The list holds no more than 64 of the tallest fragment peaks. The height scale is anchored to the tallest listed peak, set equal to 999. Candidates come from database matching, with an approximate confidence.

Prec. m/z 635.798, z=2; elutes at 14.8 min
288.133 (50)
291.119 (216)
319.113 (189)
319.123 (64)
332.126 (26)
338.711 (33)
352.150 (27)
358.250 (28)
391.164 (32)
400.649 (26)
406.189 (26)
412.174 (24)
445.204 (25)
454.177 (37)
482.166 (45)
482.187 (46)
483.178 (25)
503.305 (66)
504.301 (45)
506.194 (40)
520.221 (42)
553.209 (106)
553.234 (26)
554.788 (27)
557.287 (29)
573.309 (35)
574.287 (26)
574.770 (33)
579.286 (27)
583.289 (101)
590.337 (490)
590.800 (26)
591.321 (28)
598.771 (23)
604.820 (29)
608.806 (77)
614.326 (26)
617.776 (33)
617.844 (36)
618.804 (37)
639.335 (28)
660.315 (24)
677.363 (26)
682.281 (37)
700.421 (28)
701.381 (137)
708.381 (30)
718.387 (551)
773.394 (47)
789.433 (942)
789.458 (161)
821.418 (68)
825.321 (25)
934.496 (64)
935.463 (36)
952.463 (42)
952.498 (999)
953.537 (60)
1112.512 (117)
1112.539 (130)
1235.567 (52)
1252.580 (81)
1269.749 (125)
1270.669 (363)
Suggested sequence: [Carbamidomethyl]-TC[Carbamidomethyl]YAQSSQIR
Assignment confidence: likely, 75%
Fragment matches: 952.498 (y8+), 789.433 (y7+), 718.387 (y6+), 590.337 (y5+), 291.119 (a2+), 319.113 (b2+), 1112.512 (y9+), 553.209 (b4+), 503.305 (y4+), 934.496 (y8-H2O+), 482.166 (b3+), 454.177 (a3+), 935.463 (y8-NH3+), 573.309 (y5-NH3+)

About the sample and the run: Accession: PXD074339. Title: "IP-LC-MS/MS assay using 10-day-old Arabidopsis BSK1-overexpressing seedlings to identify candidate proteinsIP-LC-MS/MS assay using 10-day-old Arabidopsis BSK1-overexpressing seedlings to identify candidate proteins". Sample from Arabidopsis thaliana. Sample conditions: material: seedlings; time: 10 days; extract: anti-GFP immunoprecipitation. The protease here was trypsin. MS instrument: timsTOF Pro | fragmentation: CID.